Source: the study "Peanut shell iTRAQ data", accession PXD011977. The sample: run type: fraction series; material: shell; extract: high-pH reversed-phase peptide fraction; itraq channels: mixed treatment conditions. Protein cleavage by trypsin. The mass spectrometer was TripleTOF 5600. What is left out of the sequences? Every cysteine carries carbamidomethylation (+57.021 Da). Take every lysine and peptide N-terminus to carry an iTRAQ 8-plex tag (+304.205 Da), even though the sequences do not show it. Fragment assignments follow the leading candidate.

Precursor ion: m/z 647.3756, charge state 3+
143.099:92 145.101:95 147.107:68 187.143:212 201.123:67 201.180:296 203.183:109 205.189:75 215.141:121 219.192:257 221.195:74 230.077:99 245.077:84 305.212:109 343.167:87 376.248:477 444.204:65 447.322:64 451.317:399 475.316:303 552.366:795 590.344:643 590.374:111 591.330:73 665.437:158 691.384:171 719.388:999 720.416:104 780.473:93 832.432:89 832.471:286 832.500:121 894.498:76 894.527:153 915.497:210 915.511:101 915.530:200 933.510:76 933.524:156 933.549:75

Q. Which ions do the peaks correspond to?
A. 451.32 y1, 552.37 y2, 665.44 y3, 780.47 y4, 894.53 y5, 376.25 b1, 475.32 b2, 590.34 b3, 719.39 b4, 832.47 b5, 933.52 b6, 915.51 b6-H2O, 447.32 a2, 187.14 int. IT-CO, 215.14 int. IT, 230.08 int. ND, 245.08 int. DE, 305.21 whole tag

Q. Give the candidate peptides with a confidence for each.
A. AVDEITLNDITK
ID confidence: 99%

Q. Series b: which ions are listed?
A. b1, b2, b3, b4, b5 and b6.

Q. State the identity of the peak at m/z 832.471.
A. m/z 832.471, ion b5, the first 5 residues (AVDEI), charge 1+.

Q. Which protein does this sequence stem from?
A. Complex III subunit II (Ahy_B09g095018, A0A444XCR7), residues 461 to 472 (not unique: other genes encoding it, 1).